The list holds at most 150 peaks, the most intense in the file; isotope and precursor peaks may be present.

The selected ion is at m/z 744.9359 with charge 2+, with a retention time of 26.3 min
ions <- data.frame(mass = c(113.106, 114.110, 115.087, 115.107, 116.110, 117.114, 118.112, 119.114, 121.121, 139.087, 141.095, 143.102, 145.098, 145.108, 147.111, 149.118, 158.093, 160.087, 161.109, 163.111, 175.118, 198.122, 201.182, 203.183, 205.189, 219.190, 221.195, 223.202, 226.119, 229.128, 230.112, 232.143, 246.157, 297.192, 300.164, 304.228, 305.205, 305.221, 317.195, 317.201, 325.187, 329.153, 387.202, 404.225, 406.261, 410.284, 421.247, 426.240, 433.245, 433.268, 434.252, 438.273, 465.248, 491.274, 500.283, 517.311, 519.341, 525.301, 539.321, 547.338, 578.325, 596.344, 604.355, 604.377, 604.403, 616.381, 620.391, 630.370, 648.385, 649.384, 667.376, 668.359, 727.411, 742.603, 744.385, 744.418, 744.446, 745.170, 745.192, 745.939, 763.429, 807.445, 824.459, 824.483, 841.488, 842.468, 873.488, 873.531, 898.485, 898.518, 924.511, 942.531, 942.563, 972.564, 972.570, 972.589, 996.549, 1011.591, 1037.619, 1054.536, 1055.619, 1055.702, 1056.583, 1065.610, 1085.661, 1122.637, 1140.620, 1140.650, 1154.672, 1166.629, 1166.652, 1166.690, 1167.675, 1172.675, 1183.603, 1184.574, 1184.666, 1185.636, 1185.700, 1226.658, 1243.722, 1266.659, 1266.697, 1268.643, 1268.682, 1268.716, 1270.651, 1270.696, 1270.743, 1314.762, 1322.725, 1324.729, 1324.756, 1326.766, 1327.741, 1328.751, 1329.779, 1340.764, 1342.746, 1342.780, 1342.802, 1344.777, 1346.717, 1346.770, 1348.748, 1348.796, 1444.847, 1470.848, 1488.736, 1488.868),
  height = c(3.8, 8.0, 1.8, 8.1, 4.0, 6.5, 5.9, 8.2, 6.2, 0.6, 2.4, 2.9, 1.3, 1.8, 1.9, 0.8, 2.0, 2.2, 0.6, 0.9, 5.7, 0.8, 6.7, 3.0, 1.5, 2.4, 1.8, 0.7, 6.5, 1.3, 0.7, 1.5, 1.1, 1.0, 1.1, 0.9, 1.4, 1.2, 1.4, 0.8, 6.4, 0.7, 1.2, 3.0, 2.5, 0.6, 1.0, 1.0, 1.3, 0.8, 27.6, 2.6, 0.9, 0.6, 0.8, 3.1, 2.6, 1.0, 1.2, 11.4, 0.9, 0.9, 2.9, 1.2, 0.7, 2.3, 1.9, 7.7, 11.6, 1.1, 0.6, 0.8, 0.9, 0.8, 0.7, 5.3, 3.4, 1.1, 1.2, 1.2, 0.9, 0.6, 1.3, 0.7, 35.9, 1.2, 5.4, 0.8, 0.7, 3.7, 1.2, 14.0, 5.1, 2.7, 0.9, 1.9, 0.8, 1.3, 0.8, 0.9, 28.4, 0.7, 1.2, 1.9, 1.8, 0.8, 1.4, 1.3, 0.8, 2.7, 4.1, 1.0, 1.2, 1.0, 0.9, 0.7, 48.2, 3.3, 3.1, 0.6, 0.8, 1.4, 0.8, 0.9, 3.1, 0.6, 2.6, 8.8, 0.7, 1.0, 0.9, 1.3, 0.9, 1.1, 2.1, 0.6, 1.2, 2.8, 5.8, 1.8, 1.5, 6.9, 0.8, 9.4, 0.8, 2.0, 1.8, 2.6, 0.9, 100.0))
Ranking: {"[iTRAQ8plex]-ELTPQVISAAR": "99%"}
Explained intensity: 60%
Bond coverage: 9 of 10
Precursor neutral mass: 1487.857 Da
Peak labels:
  113.11 reporter
  114.11 reporter
  115.11 reporter
  116.11 reporter
  117.11 reporter
  118.11 reporter
  119.11 reporter
  121.12 reporter
  158.09 y1-NH3
  175.12 y1
  229.13 y2-NH3
  230.11 int. SAA
  246.16 y2
  300.16 y3-NH3
  317.20 y3
  325.19 int. PQV
  387.20 y4-NH3
  404.23 y4
  406.26 a1
  421.25 y8++
  434.25 b1
  438.27 int. PQVI
  500.28 y5-NH3
  517.31 y5
  519.34 a2
  525.30 int. PQVIS
  547.34 b2
  616.38 y6
  620.39 a3
  630.37 b3-H2O
  648.39 b3
  649.38 b3 13C
  727.41 y7-NH3
  824.46 y8-NH3
  841.49 y8
  873.49 b5
  924.51 y9-H2O
  942.53 y9
  972.56 b6
  1037.62 y10-H2O
  1055.62 y10
  1085.66 b7
  1154.67 b8-H2O
  1172.68 b8
  1243.72 b9
  1314.76 b10
  1488.87 prec

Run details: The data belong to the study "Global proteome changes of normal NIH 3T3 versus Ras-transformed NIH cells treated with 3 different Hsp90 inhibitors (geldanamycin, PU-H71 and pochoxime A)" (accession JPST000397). Sample from Mus musculus. Sample conditions: material: cultured fibroblast cells; time: 24 h treatment; medium: DMEM with 10% fetal bovine serum; mixed in run: normal NIH-3T3 and Ras-transformed NIH-3T3 cells treated with vehicle (DMSO), geldanamycin, PU-H71 or pochoxime A. The digesting enzyme was trypsin. Spectra were acquired on TripleTOF 5600.